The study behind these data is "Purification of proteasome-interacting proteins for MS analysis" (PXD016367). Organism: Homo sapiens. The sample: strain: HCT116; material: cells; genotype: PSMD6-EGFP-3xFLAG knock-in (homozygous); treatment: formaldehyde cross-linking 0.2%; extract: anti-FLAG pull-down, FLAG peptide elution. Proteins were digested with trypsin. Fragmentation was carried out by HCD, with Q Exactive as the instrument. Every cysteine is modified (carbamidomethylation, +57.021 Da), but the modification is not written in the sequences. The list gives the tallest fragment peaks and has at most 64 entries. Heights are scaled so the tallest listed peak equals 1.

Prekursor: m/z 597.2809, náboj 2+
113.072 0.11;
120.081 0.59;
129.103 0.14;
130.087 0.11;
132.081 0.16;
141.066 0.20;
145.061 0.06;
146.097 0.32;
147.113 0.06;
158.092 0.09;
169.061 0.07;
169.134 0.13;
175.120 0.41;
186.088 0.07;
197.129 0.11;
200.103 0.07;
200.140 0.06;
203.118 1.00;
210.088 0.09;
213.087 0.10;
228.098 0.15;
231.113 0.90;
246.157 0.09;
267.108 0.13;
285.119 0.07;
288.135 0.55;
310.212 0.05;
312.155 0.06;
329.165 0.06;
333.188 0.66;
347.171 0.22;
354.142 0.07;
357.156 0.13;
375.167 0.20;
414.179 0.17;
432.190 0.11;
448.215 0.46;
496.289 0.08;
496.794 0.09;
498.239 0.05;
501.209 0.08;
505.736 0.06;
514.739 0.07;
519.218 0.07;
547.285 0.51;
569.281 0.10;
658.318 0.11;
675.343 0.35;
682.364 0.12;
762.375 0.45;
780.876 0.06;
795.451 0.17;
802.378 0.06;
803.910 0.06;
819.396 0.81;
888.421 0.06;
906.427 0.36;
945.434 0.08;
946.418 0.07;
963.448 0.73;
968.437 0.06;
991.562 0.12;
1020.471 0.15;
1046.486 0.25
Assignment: (+26.02)-FGGSGSQVDSAR [highly likely]
Theoretical neutral mass: 1192.5473 Da
Bonds covered: 11 of 11
Source protein: 26S proteasome non-ATPase regulatory subunit 2 (PSMD2, Q13200)
Neutral mass: 1192.547 Da
Order taken from the database: none
Fragment annotation: 175.120 (y1), 246.157 (y2), 333.188 (y3), 448.215 (y4), 547.285 (y5), 675.343 (y6), 762.375 (y7), 819.396 (y8), 906.427 (y9), 963.448 (y10), 1020.471 (y11), 231.113 (b2), 288.135 (b3), 375.167 (b4), 432.190 (b5), 519.218 (b6), 158.092 (y1-NH3), 658.318 (y6-NH3), 888.421 (y9-H2O), 945.434 (y10-H2O), 946.418 (y10-NH3), 357.156 (b4-H2O), 414.179 (b5-H2O), 501.209 (b6-H2O), 146.097 (a1), 203.118 (a2), 347.171 (a4), 145.061 (int(GS)), 120.081 (F immonium)